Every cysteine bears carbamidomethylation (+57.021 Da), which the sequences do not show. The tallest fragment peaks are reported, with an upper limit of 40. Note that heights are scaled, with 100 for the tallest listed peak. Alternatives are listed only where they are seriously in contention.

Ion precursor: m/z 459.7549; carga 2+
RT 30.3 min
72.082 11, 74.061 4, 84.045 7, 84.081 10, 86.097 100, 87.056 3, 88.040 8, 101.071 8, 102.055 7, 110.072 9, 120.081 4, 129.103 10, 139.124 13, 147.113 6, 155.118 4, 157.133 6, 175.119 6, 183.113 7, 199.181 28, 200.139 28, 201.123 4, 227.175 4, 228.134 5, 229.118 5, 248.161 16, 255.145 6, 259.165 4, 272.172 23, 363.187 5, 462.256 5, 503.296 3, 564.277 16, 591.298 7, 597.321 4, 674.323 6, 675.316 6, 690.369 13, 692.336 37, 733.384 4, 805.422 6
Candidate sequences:
- IIQYEPR: 99%
Modified residues: none; Formula: C42H67N11O12; Calculated monoisotopic mass: 917.4971 Da; Error: -2.0 ppm; Intensity explained: 57%; From protein: Mannose-6-phosphate isomerase (A0A3Q0KIY2); Order not fixed by the main ion series: Y4-E5
Fragment annotation: y(1) at 175.119, y(2) at 272.172, y(4) at 564.277, y(5) at 692.336, y(6) at 805.422, b(2) at 227.175, y(2)-NH3 at 255.145, y(5)-H2O at 674.323, y(5)-NH3 at 675.316, a(2) at 199.181, imm E-H2O at 84.045, imm L/I at 86.097, imm Q at 101.071, imm E at 102.055

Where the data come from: This sample is of Schistosoma mansoni origin. Recorded for this sample: material: esophageal fragment; time: adult, 45 days after mouse infection. Digestion was done with trypsin.